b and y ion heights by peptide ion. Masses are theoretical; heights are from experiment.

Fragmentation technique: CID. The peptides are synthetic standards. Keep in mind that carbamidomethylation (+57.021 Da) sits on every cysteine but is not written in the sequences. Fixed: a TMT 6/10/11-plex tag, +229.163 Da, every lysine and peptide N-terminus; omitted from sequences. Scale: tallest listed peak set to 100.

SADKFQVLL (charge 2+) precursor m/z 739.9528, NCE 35
317.20/2% <b1>
388.24/2% <b2>
430.77/3% <b4++>
503.27/28% <b3>
504.30/13% <b5++>
568.33/42% <b6++>
617.86/68% <b7++>
674.41/100% <b8++>
860.52/1% <b4>
976.64/20% <y6>
1007.59/2% <b5>
1091.67/2% <y7>
1135.65/2% <b6>
1162.70/2% <y8>

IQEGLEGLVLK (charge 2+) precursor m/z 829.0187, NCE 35
343.25/36% <b1>
376.28/65% <y1>
471.31/36% <b2>
489.36/70% <y2>
529.34/1% <y8++>
588.43/48% <y3>
600.36/63% <b3>
657.38/32% <b4>
657.90/7% <y10++>
701.51/16% <y4>
758.53/100% <y5>
770.46/43% <b5>
887.58/39% <y6>
899.50/81% <b6>
956.53/35% <b7>
1000.66/14% <y7>
1057.68/79% <y8>
1069.61/58% <b8>
1168.68/73% <b9>
1186.72/31% <y9>
1281.76/42% <b10>
1314.78/40% <y10>

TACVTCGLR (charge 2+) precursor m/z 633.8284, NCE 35
288.20/5% <y2>
303.66/19% <y5++>
331.22/46% <b1>
345.22/11% <y3>
402.26/26% <b2>
468.72/1% <y8++>
505.26/19% <y4>
562.29/68% <b3>
606.30/42% <y5>
661.35/56% <b4>
705.37/28% <y6>
762.40/64% <b5>
865.40/62% <y7>
922.43/29% <b6>
936.44/100% <y8>
979.45/78% <b7>
1092.54/62% <b8>

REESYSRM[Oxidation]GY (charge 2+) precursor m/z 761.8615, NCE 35
386.27/51% <b1>
491.25/3% <b6++>
515.31/38% <b2>
542.24/6% <y4>
569.23/77% <y9++>
629.27/8% <y5>
642.81/27% <b8++>
644.36/100% <b3>
671.32/21% <b9++>
792.33/4% <y6>
879.37/59% <y7>
894.45/8% <b5>
981.48/6% <b6>
1008.41/23% <y8>
1137.58/32% <b7>
1284.62/6% <b8>

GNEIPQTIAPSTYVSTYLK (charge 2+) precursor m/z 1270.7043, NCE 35
376.28/6% <y1>
401.23/7% <b2>
489.36/6% <y2>
530.28/65% <b3>
643.36/100% <b4>
652.42/8% <y3>
740.41/4% <b5>
753.47/6% <y4>
786.45/1% <y12++>
840.50/20% <y5>
868.47/12% <b6>
901.00/1% <y14++>
939.57/9% <y6>
949.53/6% <y15++>
969.52/18% <b7>
1006.07/1% <y16++>
1070.59/1% <y17++>
1082.60/45% <b8>
1102.63/9% <y7>
1153.64/66% <b9>
1203.68/5% <y8>
1250.69/2% <b10>
1290.71/3% <y9>
1337.73/1% <b11>
1387.77/75% <y10>
1438.77/4% <b12>
1458.80/65% <y11>
1571.89/9% <y12>
1601.84/5% <b13>
1672.94/11% <y13>
1700.91/6% <b14>
1888.99/2% <b16>
1898.05/94% <y15>

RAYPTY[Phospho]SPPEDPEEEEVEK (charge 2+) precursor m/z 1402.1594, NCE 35
505.32/3% <y2>
604.39/2% <y3>
620.37/6% <b3>
733.43/2% <y4>
862.47/3% <y5>
991.51/5% <y6>
1061.50/4% <b6>
1120.56/2% <y7>
1148.53/7% <b7>
1150.00/3% <b17++>
1214.53/2% <b18++>
1217.61/100% <y8>
1245.59/2% <b8>
1332.64/5% <y9>
1461.68/1% <y10>
1471.68/4% <b10>
1558.73/1% <y11>
1586.71/66% <b11>
1655.78/14% <y12>
1742.82/2% <y13>
1812.80/1% <b13>
1941.85/3% <b14>

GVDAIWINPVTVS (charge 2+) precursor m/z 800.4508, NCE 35
502.29/33% <y5>
616.33/50% <y6>
685.41/83% <b5>
915.49/50% <y8>
984.57/100% <b7>
1098.61/100% <b8>
1099.61/33% <y10>

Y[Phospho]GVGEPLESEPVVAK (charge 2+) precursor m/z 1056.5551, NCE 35
376.28/19% <y1>
447.31/22% <y2>
473.20/10% <b1>
530.22/7% <b2>
546.38/18% <y3>
600.86/11% <y9++>
629.29/16% <b3>
645.45/2% <y4>
686.31/14% <b4>
742.50/76% <y5>
815.35/100% <b5>
871.55/11% <y6>
912.41/2% <b6>
958.58/35% <y7>
1025.49/17% <b7>
1087.62/12% <y8>
1154.53/35% <b8>
1200.70/2% <y9>
1241.57/2% <b9>
1297.76/87% <y10>
1370.61/33% <b10>
1426.80/4% <y11>
1467.66/1% <b11>
1483.82/17% <y12>
1566.73/13% <b12>
1582.89/2% <y13>
1639.91/10% <y14>
1665.80/15% <b13>
1736.83/13% <b14>

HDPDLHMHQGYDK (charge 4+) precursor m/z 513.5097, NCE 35
315.50/1% <b6+++>
326.17/2% <y6+++>
327.69/2% <y3++>
347.67/6% <b4++>
356.20/1% <y4++>
359.18/1% <b7+++>
367.23/3% <b1>
376.28/14% <y1>
404.21/1% <b5++>
415.54/7% <y8+++>
420.23/10% <y5++>
447.55/14% <b9+++>
453.23/51% <y9+++>
466.56/15% <b10+++>
472.74/5% <b6++>
482.26/85% <b2>
488.76/12% <y6++>
491.30/28% <y2>
523.93/100% <y11+++>
538.26/3% <b7++>
554.28/15% <y7++>
559.25/5% <b12+++>
562.27/3% <y12+++>
579.31/3% <b3>
606.79/15% <b8++>
622.81/16% <y8++>
654.37/9% <y3>
670.82/4% <b9++>
679.35/10% <y9++>
694.34/17% <b4>
699.33/5% <b10++>
711.39/11% <y4>
736.86/4% <y10++>
780.86/1% <b11++>
785.39/2% <y11++>
807.42/2% <b5>
839.45/1% <y5>